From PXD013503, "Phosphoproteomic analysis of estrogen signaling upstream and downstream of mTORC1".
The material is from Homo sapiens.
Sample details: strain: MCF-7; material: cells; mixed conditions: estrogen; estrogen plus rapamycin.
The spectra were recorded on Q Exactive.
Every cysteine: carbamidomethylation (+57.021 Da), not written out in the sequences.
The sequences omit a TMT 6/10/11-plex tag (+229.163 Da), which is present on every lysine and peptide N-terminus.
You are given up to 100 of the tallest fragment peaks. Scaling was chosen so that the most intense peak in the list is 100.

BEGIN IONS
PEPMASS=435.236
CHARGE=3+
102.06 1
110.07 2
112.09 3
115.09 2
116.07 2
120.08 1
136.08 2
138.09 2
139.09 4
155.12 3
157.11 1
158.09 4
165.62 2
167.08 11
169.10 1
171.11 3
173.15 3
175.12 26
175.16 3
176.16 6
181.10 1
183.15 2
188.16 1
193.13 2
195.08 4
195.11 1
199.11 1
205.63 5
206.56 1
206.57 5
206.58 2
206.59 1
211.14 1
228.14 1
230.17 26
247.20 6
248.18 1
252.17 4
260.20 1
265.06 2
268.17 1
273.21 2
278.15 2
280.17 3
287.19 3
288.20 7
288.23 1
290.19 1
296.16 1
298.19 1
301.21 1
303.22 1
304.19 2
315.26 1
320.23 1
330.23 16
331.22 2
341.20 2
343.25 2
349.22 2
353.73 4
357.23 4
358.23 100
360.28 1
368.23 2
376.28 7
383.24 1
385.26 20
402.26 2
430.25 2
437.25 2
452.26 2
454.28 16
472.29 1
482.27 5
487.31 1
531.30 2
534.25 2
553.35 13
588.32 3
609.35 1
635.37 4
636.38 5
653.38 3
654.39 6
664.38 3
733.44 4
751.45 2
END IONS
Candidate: QPPTVS(+79.97)PIR
Confidence: confident
Formula: C52[13C]4H96N14[15N]O18P
Matched intensity: 63%
Bonds covered: 5 of 8
Organism: Homo sapiens
Residues whose order the peaks leave open: P2-T4, V5-S6
Fragment matches: 175.12 is y1 +R, 288.20 is y2 +I, 385.26 is y3 +P, 193.13 is y3^2, 358.23 is b1 +Q, 653.38 is b4 +PPT, 157.11 is y1-H2O, 158.09 is y1-NH3, 368.23 is y3-NH3, 454.28 is y4-H3PO4, 534.25 is y4-H2O, 553.35 is y5-H3PO4, 654.39 is y6-H3PO4, 751.45 is y7-H3PO4, 635.37 is b4-H2O, 330.23 is a1, 171.11 is PT-CO internal, 181.10 is PT-H2O internal, 183.15 is PI-CO internal, 195.11 is PP internal, 199.11 is PT internal, 211.14 is PI internal, 265.06 is S(+79.97)P internal, 278.15 is PPT-H2O internal, 296.16 is PPT internal, 112.09 is imm. R-NH3, 230.17 is intact tag